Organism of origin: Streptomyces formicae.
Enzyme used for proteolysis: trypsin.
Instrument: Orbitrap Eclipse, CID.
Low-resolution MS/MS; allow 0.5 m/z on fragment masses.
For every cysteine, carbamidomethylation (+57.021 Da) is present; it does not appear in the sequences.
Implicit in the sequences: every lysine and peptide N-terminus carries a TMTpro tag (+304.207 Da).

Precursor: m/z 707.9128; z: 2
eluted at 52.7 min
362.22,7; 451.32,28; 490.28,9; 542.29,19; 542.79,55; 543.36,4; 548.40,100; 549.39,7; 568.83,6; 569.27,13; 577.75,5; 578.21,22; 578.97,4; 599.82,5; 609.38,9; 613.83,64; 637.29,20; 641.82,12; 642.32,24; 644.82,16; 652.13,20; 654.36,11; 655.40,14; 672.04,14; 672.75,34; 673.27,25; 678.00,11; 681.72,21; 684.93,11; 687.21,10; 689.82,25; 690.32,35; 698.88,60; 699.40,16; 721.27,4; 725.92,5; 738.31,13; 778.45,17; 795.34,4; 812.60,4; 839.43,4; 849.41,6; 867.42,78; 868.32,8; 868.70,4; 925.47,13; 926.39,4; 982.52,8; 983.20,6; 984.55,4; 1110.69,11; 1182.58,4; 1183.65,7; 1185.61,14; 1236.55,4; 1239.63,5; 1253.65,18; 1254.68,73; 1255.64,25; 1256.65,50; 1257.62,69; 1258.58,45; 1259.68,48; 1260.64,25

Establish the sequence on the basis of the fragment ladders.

Given a precursor m/z of 707.9128 and a charge of 2+, the neutral mass equals 1413.811 Da.

y series read C-terminus first; origin at water plus a proton (19.018):
y1 451.32: +432.30 = K(+304.21)
y2 548.40: +97.08 = P
y4 778.45: +230.05 = a mass that would fit D + D, or E + T, or M + V
y5 925.47: +147.02 = F
End of the y ladder to MH+: 489.35 = a mass that would fit A + N, or G + Q, after taking off the terminal +304.21

b ions read from the N-terminal end; the starting point is a proton (1.007):
b1 362.22: +361.21 = G with the terminal +304.21
b2 490.28: +128.06 = Q
b3 637.29: +147.01 = F
b4 738.31: +101.02 = T
b5 867.42: +129.11 = E
Step from the last b ion to MH+ less water: 529.39 = a mass that would fit K(+304.21) + P

Match: GQFTEPK, calculated mass 1413.811 Da.

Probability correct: 99%
Annotation:
548.40 y2
867.42 b5
698.88 p-18^2+
451.32 y1
637.29 b3
778.45 y4
925.47 y5
738.31 b4
490.28 b2
609.38 a3
868.32 b5 isotope
362.22 b1
549.39 y2 isotope
849.41 b5-18
926.39 y5 isotope
839.43 a5